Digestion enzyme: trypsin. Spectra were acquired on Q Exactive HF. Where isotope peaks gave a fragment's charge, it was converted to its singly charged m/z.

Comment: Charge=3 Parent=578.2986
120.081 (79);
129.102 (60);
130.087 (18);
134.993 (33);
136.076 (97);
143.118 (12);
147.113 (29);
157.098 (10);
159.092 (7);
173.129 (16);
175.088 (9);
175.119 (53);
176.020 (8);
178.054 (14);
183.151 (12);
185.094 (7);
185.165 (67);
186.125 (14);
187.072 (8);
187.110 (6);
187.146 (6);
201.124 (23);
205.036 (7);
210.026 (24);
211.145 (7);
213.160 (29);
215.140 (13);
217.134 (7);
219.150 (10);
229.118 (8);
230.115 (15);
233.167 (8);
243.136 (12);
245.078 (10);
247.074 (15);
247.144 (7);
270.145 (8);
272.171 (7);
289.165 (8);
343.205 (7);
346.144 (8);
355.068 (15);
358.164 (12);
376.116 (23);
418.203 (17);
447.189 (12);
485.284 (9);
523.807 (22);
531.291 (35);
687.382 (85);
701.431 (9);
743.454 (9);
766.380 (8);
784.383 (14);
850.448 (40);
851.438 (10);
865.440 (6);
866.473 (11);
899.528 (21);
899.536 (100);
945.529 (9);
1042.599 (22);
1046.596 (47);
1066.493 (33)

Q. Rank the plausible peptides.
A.
1) QTQPLSEVYGVLENR	99%

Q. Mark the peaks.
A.
- imm. Y, 136.076
- y1, 175.119
- b2, 230.115
- y2, 289.165
- y3, 418.203
- y4, 531.291
- y6, 687.382
- b7-H2O, 766.380
- b7, 784.383
- y7, 850.448
- b8-H2O, 865.440

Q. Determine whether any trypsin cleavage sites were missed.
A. Missed cleavages: none.

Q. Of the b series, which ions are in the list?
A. b2 and b7.

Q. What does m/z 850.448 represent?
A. What appears at m/z 850.448 is y7, namely the last 7 residues (YGVLENR), charge 1+.